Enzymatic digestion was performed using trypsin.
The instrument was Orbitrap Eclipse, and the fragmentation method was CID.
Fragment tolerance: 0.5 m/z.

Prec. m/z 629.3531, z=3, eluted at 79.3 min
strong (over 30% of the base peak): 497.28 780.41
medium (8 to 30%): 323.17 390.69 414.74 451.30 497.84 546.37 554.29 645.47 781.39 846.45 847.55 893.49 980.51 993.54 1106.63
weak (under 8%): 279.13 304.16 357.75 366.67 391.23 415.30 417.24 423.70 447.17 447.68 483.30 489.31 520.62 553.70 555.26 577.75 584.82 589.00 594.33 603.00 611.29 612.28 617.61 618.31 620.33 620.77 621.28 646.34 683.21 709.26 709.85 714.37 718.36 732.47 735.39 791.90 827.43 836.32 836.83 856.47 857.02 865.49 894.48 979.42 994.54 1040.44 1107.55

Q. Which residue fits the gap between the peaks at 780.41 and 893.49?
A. The gap amounts to 113.08; the matching residue is leucine or isoleucine (L/I) at residue mass 113.08.

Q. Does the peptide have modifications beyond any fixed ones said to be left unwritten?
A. The answer is yes: a TMTpro tag on the N-terminus.

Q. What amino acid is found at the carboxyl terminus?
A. R, that is, arginine.

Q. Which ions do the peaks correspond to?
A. 304.16 y2 +ER; 417.24 y3 +L; 554.29 y4 +H; 780.41 y6 +PE; 390.69 y6^2; 893.49 y7 +L; 621.28 y10^2 +SNF; 489.31 b2 +[TMTpro]-AI; 546.37 b3 +G; 645.47 b4 +V; 323.17 b4^2; 732.47 b5 +S; 846.45 b6 +N; 993.54 b7 +F; 497.28 b7^2; 1106.63 b8 +L; 735.39 b11^2 +PEH; 791.90 b12^2 +L; 856.47 b13^2 +E; 555.26 y4 M+1; 646.34 b4 M+1; 781.39 y6 M+1; 847.55 b6 M+1; 894.48 y7 M+1; 994.54 b7 M+1; 1107.55 b8 M+1

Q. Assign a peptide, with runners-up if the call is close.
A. [TMTpro]-AIGVSNFLPEHLER
Assignment confidence: confident, 99%

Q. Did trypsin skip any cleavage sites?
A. It has none.

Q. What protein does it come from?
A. Aldo/keto reductase (J4032_13615, A0ABY3WIK8), residues 136 to 149 (not unique: other genes encoding it, 1).